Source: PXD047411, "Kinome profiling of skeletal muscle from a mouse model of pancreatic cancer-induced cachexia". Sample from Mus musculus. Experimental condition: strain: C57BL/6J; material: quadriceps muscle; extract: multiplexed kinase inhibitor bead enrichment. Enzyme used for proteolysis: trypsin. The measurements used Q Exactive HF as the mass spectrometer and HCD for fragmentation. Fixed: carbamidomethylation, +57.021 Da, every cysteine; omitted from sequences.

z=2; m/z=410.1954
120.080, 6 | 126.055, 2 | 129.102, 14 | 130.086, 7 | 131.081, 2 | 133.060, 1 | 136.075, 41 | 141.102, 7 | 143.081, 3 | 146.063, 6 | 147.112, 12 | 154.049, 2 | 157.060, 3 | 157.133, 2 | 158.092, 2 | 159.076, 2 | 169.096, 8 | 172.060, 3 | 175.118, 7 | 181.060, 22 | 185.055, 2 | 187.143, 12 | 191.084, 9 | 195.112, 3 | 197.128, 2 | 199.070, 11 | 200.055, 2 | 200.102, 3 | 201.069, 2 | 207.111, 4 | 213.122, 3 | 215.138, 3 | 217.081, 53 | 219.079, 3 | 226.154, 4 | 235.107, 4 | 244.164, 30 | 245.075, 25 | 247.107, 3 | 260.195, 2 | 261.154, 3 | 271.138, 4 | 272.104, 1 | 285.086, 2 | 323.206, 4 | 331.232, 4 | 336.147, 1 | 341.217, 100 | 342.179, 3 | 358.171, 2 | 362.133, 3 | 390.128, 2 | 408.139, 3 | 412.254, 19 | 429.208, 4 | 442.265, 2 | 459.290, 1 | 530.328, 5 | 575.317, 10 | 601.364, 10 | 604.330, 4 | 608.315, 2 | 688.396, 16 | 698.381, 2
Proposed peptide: DEYAPPK, confident, 99%
Modified residues: none | Elemental formula: C37H54N8O13 | Mass error: -5.8 ppm | Explained intensity: 66% | Cleavages seen: 5 of 6 | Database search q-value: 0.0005 | Protein match: Titin (Ttn, A2ASS6) | Position in protein: 30828-30834 | Protein's organism: Mus musculus | Residues the ladder does not order: D1-E2
Assigned peaks: 147.112 = y1; 244.164 = y2; 341.217 = y3; 412.254 = y4; 575.317 = y5; 245.075 = b2; 408.139 = b3; 129.102 = y1-H2O; 130.086 = y1-NH3; 226.154 = y2-H2O; 323.206 = y3-H2O; 390.128 = b3-H2O; 217.081 = a2; 141.102 = AP-CO internal; 169.096 = AP internal; 195.112 = PP internal; 207.111 = YA-CO internal; 235.107 = YA internal; 429.208 = YAPP internal; 136.075 = imm. Y
Further peaks fit a co-eluting peptide: MSAAQALK, 2+, precursor 410.22. Ions: 219.079 = b2; 260.195 = y2; 331.232 = y3; 459.290 = y4; 530.328 = y5; 601.364 = y6; 688.396 = y7